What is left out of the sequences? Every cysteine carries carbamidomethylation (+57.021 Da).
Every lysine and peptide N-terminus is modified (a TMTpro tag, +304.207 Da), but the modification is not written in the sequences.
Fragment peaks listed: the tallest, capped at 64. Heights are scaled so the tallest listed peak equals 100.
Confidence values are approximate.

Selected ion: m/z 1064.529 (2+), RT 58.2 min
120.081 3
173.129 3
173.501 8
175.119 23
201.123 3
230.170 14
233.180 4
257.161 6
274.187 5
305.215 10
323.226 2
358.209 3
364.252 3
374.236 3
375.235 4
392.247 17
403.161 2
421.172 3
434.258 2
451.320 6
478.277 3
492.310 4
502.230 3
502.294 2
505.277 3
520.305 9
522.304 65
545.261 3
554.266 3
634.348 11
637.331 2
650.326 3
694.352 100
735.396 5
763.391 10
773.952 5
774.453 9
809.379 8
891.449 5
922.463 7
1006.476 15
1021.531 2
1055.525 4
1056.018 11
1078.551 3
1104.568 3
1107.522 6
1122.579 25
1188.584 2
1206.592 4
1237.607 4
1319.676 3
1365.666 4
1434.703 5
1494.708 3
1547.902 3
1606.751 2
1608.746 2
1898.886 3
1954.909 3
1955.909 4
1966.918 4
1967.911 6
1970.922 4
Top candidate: SQNEQDTVLDGDFTVR
Probability: 99%
Elemental formula: C83[13C]7H143N23[15N]2O34
Calculated monoisotopic mass: 2127.0405 Da
Cleavages seen: 15 of 15
Taxon: Rattus norvegicus
Neutral mass: 2127.043 Da
Peak annotations:
- 175.119: y1 +R
- 274.187: y2 +V
- 375.235: y3 +T
- 522.304: y4 +F
- 637.331: y5 +D
- 694.352: y6 +G
- 809.379: y7 +D
- 922.463: y8 +L
- 1021.531: y9 +V
- 1122.579: y10 +T
- 1237.607: y11 +D
- 1365.666: y12 +Q
- 1494.708: y13 +E
- 1608.746: y14 +N
- 392.247: b1 +S
- 520.305: b2 +Q
- 634.348: b3 +N
- 763.391: b4 +E
- 891.449: b5 +Q
- 1006.476: b6 +D
- 1107.522: b7 +T
- 1206.592: b8 +V
- 1319.676: b9 +L
- 1434.703: b10 +D
- 1606.751: b12 +GD
- 257.161: y2-NH3
- 358.209: y3-NH3
- 505.277: y4-NH3
- 1104.568: y10-H2O
- 502.294: b2-H2O
- 1188.584: b8-H2O
- 364.252: a1
- 492.310: a2
- 735.396: a4
- 1055.525: precursor-H2O++
- 1056.018: precursor-NH3++
- 173.129: int TV-CO
- 201.123: int TV
- 421.172: int GDFT
- 120.081: imm(F)
- 305.215: whole tag

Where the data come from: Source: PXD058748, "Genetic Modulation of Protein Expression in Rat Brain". Sample from Rattus norvegicus. Conditions of this sample: material: whole brain. Digestion was done with trypsin. The spectra come from Orbitrap Fusion, and fragmentation was by HCD.